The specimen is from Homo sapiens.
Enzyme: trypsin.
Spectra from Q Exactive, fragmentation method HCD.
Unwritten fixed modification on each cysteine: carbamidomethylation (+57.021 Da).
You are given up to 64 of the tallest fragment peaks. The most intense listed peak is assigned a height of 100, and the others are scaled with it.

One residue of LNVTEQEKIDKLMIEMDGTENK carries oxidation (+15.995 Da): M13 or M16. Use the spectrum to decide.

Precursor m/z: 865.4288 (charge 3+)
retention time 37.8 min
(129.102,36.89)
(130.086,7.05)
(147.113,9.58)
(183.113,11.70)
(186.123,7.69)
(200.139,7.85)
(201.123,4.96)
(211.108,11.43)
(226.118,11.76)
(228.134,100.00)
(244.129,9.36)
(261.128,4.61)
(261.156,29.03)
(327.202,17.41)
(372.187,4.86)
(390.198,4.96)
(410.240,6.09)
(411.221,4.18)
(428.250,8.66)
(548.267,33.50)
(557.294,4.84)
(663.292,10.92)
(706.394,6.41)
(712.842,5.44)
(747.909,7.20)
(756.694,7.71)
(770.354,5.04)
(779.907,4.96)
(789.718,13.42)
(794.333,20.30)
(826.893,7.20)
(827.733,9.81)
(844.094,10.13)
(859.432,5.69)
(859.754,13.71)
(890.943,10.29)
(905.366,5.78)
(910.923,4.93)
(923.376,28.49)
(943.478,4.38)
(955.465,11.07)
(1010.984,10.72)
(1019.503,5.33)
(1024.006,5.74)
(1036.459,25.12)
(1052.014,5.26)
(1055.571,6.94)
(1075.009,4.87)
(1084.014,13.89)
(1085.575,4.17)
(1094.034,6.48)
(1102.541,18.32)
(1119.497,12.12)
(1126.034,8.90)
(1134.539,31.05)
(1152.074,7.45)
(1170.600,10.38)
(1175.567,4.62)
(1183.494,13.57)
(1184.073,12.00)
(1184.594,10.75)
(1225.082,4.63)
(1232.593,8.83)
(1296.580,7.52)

The position is M13, as in LNVTEQEKIDKLM[+15.9949]IEMDGTENK. Looking at y7 at 794.333, y8 at 923.376 and y9 at 1036.459, the match is with M13, not with M16.

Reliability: almost certain
Assigned peaks: 228.134 b2, 129.102 y1-H2O, 548.267 y5, 1134.539 y19++, 261.156 y2, 923.376 y8, 1036.459 y9, 794.333 y7, 1102.541 y19-CH4SO++, 327.202 b3, 1084.014 y18++, 859.754 precursor-NH3+++, 1183.494 y10, 789.718 y20+++, 1119.497 y10-CH4SO, 1184.073 y20++, 183.113 internal-VT-H2O, 211.108 b2-NH3, 955.465 y16++, 663.292 y6, 1010.984 y17-NH3++, 1170.600 b10, 890.943 y15++, 844.094 precursor-CH4SO+++, 827.733 y21+++, 147.113 y1, 244.129 y2-NH3, 1126.034 y19-NH3++, 428.250 b4, 200.139 a2, 756.694 y19+++, 1296.580 y11, 1152.074 y20-CH4SO++, 826.893 y14++, 130.086 y1-NH3, 1055.571 b9, 1094.034 b19-H2O++, 706.394 b12++, 410.240 b4-H2O, 905.366 y8-H2O, 1024.006 b17++, 712.842 y12++, 1019.503 y17++, 1052.014 y18-CH4SO++, 770.354 y13++, 201.123 internal-VT, 390.198 y3, 779.907 b13++, 1075.009 y18-H2O++, 372.187 y3-H2O, 557.294 b5, 1175.567 y20-NH3++, 261.128 internal-LM[+15.9949], 411.221 b4-NH3